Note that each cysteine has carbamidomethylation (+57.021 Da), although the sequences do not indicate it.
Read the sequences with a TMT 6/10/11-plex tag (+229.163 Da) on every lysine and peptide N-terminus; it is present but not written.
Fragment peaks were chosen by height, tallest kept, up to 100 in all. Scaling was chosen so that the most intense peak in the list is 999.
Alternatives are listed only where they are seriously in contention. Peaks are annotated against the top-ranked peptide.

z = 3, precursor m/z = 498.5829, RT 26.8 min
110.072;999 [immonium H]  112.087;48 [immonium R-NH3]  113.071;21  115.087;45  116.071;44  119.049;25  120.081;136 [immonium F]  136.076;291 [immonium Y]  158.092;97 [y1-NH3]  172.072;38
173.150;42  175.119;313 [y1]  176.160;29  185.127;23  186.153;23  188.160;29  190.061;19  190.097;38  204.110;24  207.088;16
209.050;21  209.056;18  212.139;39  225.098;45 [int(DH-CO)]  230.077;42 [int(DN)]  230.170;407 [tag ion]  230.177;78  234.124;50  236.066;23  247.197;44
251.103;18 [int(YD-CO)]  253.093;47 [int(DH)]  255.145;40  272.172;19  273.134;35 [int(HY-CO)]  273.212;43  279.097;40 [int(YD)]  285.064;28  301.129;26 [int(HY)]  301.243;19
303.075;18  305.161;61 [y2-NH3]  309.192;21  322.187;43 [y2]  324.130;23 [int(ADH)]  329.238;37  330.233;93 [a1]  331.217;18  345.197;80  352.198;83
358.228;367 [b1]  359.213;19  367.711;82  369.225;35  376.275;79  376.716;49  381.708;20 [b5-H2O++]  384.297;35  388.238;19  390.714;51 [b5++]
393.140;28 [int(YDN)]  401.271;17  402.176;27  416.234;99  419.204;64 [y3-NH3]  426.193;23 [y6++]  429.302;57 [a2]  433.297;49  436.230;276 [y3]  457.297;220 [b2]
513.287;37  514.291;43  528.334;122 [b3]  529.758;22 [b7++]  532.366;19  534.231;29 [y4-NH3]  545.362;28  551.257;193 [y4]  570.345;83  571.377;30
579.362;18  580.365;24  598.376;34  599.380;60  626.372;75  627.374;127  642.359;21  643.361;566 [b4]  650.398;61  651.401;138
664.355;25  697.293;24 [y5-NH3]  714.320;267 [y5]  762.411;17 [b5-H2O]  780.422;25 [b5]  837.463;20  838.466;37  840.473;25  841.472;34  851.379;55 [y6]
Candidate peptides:
1. QVADHYDNFR	99%
PTMs: only the fixed ones
Molecular formula: C63[13C]4H97N18[15N]O20
Error: +0.5 ppm
Intensity explained: 67%
Backbone bonds with an ion: 9 of 9
Protein's organism: Homo sapiens
Precursor neutral mass: 1492.727 Da
Residues the ladder does not order: none
Probably mixed in: DAPLPPR/2 at m/z 497.80, with y2 272.172, y3 369.225, b2 416.234, b3 513.287, y5 579.362, b4 626.372, y6 650.398

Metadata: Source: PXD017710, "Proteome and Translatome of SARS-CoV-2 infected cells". Species of origin: Homo sapiens. Sample details: run type: fraction series; material: cells; fraction: 2. The proteins underwent trypsin digestion. These are HCD spectra acquired on Q Exactive HF.